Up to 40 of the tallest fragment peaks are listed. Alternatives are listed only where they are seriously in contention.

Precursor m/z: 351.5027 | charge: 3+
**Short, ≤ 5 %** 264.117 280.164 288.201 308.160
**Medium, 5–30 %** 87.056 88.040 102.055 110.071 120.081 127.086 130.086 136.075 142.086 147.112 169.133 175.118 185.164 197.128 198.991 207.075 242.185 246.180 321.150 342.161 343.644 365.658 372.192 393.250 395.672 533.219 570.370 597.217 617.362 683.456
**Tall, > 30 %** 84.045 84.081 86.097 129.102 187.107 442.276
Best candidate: DVLKPM(+15.99)GC(+45.99)K
Probability: 90%
Next best: -
Explained intensity: 51% | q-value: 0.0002 | Species: Saccharomyces cerevisiae | Stretches of unproven order: D1-K4, P5-C8
Marked peaks:
m/z 84.08: Imm-K-NH3
m/z 86.10: Imm-L/I
m/z 88.04: a1
m/z 129.10: y1-H2O
m/z 130.09: y1-NH3
m/z 147.11: y1
m/z 187.11: a2
m/z 533.22: y5-CH4SO
m/z 597.22: y5

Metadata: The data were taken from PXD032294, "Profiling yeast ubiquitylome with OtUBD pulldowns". organism=Saccharomyces cerevisiae. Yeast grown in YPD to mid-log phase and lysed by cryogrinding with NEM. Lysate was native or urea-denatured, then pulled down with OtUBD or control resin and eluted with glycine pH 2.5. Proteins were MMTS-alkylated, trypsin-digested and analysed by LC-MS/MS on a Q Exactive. The sample: material: whole cell lysate, affinity pulldown eluate; medium: YPD; time: mid-exponential phase. For digestion, trypsin was used. Acquisition was done on Q Exactive.